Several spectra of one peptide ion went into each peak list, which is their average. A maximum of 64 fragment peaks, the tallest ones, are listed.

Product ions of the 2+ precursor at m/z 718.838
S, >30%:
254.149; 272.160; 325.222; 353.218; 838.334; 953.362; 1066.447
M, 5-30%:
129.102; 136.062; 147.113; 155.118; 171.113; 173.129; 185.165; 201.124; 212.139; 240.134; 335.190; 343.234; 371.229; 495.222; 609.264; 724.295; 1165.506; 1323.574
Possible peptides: {"IGTVIDNDNC(cam)TSK": "confident"}
Modifications: carbamidomethylation on C10; Chemical formula: C57H97N17O24S; Calculated mass: 1435.6613 Da; Protein: UPF0381 protein YiiS (yiiS, P32162); Stretches of unproven order: T11-S12
Peak assignments:
- y1-H2O, 129.102
- y1, 147.113
- b2, 171.113
- internal-TV-CO, 173.129
- internal-TV, 201.124
- b3-H2O, 254.149
- b3, 272.160
- y3, 335.190
- a4, 343.234
- b4-H2O, 353.218
- b4, 371.229
- y4, 495.222
- y5, 609.264
- y6, 724.295
- y7, 838.334
- y8, 953.362
- y9, 1066.447
- y10, 1165.506
- y12, 1323.574

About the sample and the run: This one is from Escherichia coli. Spectra were acquired by HCD fragmentation.